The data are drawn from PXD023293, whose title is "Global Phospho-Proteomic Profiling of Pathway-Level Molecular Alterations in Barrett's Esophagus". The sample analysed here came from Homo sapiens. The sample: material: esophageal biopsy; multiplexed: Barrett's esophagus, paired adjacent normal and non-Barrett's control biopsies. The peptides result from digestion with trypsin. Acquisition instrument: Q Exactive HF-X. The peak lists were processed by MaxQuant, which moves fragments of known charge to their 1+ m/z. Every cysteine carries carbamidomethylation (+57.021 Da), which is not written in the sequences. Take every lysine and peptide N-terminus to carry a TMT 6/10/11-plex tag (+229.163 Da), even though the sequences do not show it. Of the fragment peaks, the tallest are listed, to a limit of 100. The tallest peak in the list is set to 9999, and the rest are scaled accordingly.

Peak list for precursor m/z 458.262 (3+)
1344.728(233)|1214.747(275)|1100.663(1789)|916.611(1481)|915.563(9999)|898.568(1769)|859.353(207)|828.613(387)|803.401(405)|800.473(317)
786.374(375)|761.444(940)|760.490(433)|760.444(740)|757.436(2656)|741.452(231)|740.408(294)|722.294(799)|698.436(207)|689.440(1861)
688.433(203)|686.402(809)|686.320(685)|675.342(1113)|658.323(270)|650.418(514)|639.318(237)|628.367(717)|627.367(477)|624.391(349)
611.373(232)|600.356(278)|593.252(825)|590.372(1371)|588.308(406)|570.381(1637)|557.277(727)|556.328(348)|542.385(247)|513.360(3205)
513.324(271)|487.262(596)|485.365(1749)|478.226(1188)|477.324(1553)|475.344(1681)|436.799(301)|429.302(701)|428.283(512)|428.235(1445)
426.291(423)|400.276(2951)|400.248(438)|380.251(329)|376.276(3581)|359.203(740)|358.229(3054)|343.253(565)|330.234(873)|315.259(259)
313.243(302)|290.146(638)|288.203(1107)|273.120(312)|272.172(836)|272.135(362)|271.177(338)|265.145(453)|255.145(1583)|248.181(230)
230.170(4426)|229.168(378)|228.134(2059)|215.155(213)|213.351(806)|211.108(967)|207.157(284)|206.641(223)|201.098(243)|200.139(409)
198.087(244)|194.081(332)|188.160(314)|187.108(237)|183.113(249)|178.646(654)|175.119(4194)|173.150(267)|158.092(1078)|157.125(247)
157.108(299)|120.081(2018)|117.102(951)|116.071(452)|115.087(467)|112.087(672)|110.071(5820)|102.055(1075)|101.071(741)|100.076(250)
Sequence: QVLQSTQSPR
Probability: 99%
Share of listed intensity explained: 24%; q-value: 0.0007; Protein: PALM2-AKAP2 fusion protein (PALM2AKAP2, Q9Y2D5); Taxon: Homo sapiens; Measured neutral mass: 1371.764 Da
Identified fragments:
* 175.119 = y1
* 272.172 = y2
* 359.203 = y3
* 487.262 = y4
* 588.308 = y5
* 675.342 = y6
* 803.401 = y7
* 358.229 = b1
* 570.381 = b3
* 698.436 = b4
* 157.108 = y1-18
* 158.092 = y1-17
* 255.145 = y2-17
* 786.374 = y7-17
* 330.234 = a1
* 429.302 = a2
* 542.385 = a3
* 101.071 = imm(Q)
* 112.087 = imm(R-17)
* 230.170 = tag ion